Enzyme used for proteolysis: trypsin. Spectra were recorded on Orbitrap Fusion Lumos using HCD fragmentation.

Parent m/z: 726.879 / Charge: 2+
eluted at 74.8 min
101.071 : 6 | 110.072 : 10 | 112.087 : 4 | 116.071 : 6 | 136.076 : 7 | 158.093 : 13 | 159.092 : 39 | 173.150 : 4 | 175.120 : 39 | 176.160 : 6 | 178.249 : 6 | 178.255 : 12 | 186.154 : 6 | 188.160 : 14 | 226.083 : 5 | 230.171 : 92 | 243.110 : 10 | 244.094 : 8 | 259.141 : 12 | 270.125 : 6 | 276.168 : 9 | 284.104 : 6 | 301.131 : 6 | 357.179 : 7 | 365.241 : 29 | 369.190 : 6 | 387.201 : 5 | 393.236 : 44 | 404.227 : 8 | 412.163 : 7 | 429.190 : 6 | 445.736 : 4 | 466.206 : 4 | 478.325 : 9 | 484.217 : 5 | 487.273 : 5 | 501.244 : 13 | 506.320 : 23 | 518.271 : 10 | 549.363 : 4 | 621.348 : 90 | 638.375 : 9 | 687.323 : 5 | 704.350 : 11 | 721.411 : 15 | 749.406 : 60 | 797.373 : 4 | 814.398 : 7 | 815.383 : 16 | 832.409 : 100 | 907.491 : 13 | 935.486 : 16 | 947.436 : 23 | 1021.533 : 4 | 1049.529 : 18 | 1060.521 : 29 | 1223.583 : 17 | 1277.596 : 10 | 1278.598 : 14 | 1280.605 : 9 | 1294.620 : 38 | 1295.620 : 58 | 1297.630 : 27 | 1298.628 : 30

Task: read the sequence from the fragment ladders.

Since the precursor at m/z 726.879 has charge 2+, its neutral mass is 1451.743 Da.

y series from the C-terminal end, starting value H2O + H+ (19.018):
y1 175.120: +156.102 = R
y2 276.168: +101.048 = T
y3 404.227: +128.059 = Q
y4 518.271: +114.044 = N
y5 704.350: +186.079 = W
y6 832.409: +128.059 = Q
y7 947.436: +115.027 = D
y8 1060.521: +113.085 = L/I
MH+ minus the last y ion: 392.23 = Y with the terminal +229.16

From the N-terminus, the b series, with one proton (1.007) as its origin:
b1 393.236: +392.229 = Y with the terminal +229.16
b2 506.320: +113.084 = L/I
b3 621.348: +115.028 = D
b4 749.406: +128.058 = Q
b5 935.486: +186.080 = W
b6 1049.529: +114.043 = N
What is left from the last b ion to MH+ less water: 385.21 = a stretch of undetermined residues

This spectrum was matched to [+229.1629]-YIDQWNQTR, which has a computed mass of 1451.736 Da. These steps cannot tell L from I.

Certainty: 0.99
Ion assignments:
- 832.409: y6
- 230.171: whole tag
- 621.348: b3
- 749.406: b4
- 393.236: b1
- 175.120: y1
- 159.092: imm(W)
- 1060.521: y8
- 365.241: a1
- 506.320: b2
- 947.436: y7
- 1049.529: b6
- 935.486: b5
- 815.383: y6-NH3
- 721.411: a4
- 158.093: y1-NH3
- 907.491: a5
- 501.244: y4-NH3
- 259.141: y2-NH3
- 704.350: y5
- 518.271: y4
- 243.110: internal NQ
- 478.325: a2
- 276.168: y2
- 244.094: internal DQ
- 404.227: y3
- 814.398: y6-H2O
- 357.179: internal IDQ
- 136.076: imm(Y)
- 101.071: imm(Q)
- 301.131: internal WN
- 429.190: internal QWN
- 687.323: y5-NH3
- 387.201: y3-NH3
- 1021.533: a6
- 112.087: imm(R-NH3)